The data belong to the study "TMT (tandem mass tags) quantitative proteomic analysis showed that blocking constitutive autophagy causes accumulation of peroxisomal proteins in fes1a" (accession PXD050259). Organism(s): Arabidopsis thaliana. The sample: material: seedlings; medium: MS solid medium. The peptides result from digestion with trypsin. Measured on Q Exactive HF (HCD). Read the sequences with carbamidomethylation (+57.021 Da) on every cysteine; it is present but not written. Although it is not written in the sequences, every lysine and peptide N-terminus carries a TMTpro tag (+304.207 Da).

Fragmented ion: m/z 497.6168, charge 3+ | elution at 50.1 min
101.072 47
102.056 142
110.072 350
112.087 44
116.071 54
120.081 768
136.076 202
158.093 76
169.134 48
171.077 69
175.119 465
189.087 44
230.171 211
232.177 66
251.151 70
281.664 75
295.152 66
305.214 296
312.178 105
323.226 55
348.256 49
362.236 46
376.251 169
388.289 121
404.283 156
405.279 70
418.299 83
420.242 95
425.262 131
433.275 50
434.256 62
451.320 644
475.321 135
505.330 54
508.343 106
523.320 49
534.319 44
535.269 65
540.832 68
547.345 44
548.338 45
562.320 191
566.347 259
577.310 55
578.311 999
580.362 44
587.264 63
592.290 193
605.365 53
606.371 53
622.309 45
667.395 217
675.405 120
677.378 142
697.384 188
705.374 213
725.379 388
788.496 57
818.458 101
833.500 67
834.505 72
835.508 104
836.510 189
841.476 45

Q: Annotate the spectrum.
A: y1 = 451.320 | y2 = 566.347 | y3 = 667.395 | b1 = 376.251 | b3 = 578.311 | b4 = 725.379 | y2-H2O = 548.338 | a1 = 348.256 | a4 = 697.384 | F immonium = 120.081 | whole tag = 305.214

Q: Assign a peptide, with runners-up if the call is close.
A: ASDFVTDK
Posterior probability: 99%